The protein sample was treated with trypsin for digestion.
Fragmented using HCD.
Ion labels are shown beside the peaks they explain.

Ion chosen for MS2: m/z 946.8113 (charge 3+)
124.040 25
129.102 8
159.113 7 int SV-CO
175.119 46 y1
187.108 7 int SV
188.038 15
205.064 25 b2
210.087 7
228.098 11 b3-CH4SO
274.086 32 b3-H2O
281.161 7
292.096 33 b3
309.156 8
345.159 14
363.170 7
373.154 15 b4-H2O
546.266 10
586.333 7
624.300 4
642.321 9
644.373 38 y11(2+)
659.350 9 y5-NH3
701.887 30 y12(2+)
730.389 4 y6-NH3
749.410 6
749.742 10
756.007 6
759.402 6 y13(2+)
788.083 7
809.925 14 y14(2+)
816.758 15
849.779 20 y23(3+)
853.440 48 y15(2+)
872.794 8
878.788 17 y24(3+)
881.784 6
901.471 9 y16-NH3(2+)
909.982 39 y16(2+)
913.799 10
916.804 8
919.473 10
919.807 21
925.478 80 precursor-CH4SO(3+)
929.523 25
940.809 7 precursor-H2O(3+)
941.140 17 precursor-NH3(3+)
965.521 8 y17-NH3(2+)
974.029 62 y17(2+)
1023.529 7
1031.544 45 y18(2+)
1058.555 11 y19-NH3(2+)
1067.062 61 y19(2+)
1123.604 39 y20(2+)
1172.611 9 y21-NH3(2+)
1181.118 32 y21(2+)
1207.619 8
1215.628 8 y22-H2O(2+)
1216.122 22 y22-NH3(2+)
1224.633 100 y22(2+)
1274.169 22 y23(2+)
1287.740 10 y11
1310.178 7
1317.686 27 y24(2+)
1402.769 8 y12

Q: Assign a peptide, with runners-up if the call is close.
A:
* GM(+15.99)SVSDLADKLSTDDLNSLIAHAHRR	99%